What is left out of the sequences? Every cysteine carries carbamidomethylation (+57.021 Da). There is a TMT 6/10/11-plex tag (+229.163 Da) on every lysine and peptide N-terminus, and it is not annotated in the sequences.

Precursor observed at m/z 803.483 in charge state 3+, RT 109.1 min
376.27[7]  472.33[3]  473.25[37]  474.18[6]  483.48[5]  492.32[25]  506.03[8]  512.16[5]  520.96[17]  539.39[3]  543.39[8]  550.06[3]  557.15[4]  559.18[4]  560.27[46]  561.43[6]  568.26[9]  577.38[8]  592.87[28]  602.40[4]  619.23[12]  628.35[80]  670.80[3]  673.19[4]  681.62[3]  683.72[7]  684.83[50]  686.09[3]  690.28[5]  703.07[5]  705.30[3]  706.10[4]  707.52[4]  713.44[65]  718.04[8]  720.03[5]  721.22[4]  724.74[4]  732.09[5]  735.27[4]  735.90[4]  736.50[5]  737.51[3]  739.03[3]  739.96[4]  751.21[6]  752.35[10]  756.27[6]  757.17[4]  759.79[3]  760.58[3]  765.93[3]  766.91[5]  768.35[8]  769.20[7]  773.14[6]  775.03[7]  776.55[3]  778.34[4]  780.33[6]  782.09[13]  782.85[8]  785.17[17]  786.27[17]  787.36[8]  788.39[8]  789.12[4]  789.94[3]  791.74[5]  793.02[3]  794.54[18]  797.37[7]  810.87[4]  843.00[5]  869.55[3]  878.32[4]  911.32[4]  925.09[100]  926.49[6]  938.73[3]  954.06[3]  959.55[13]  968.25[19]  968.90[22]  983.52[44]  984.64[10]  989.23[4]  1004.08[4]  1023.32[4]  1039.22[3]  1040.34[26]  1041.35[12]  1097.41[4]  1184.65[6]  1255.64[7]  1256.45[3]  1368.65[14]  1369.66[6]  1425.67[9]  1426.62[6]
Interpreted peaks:
376.27 y1
473.25 y2
560.27 y3
787.36 y5
983.52 y7
492.32 y7^2+
520.96 y8^2+
577.38 y9^2+
968.25 y16^2+
543.39 b7^2+
1184.65 b8
592.87 b8^2+
1255.64 b9
628.35 b9^2+
1368.65 b10
684.83 b10^2+
1425.67 b11
713.44 b11^2+
925.09 b15^2+
968.90 b16^2+
568.26 y9-H2O^2+
619.23 b9-H2O^2+
561.43 y3 isotope
984.64 y7 isotope
1256.45 b9 isotope
1369.66 b10 isotope
1426.62 b11 isotope
Best match: MIQQLLEVAIGPVNISPK
Certainty: confident, 99%
Elemental formula: C104[13C]8H192N24[15N]2O29S; Monoisotopic mass: 2407.4278 Da; Matched intensity: 61%; Bond coverage: 10 of 17; Observed mass: 2407.427 Da

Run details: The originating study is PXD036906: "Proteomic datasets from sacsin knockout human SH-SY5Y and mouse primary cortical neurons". Species of origin: Mus musculus. Peptides were generated by digestion with trypsin. The experiment used CID for fragmentation. MS2 resolution: low (0.5 m/z tolerance).